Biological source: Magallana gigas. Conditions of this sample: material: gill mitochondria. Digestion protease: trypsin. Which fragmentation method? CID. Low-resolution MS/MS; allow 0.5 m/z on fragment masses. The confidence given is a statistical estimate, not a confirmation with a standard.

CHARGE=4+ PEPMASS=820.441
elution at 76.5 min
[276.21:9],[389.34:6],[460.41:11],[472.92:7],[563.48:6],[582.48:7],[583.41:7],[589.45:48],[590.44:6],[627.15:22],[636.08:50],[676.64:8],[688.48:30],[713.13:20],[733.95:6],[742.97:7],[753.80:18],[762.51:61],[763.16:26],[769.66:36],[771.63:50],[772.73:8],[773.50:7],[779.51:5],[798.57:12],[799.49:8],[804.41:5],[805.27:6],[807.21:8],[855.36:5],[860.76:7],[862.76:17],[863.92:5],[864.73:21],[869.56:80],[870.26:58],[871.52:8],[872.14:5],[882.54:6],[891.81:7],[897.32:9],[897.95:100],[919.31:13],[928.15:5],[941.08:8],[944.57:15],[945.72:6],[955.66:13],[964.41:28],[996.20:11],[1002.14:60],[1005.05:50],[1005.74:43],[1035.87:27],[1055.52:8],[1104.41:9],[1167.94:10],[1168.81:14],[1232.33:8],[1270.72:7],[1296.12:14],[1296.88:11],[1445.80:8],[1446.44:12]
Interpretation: GGKEPLPEGLFWLLVTGDVPTQQQVEAITR, very strong, 99%
PTMs: none | Elemental formula: C149H236N38O45 | Share of listed intensity explained: 56% | Cleavages seen: 16 of 29 | Measured neutral mass: 3277.735 Da
Assignments: 276.21 y2; 389.34 y3; 460.41 y4; 472.92 y8^2; 563.48 b11^2; 582.48 b6; 589.45 y5; 590.44 y5 13C; 636.08 y11^2; 688.48 y6; 713.13 b13^2; 742.97 y13^2; 769.66 b14^2; 771.63 y14^2; 798.57 y7-18; 860.76 b16-18^2; 862.76 y16-18^2; 869.56 b16^2; 871.52 y16^2; 897.95 b17^2; 919.31 y17-18^2; 928.15 y17^2; 944.57 y8; 945.72 y8 13C; 955.66 b18^2; 996.20 b19-18^2; 1005.05 b19^2; 1104.41 b21^2; 1167.94 b22^2; 1232.33 b23^2; 1270.72 y11; 1296.12 b24^2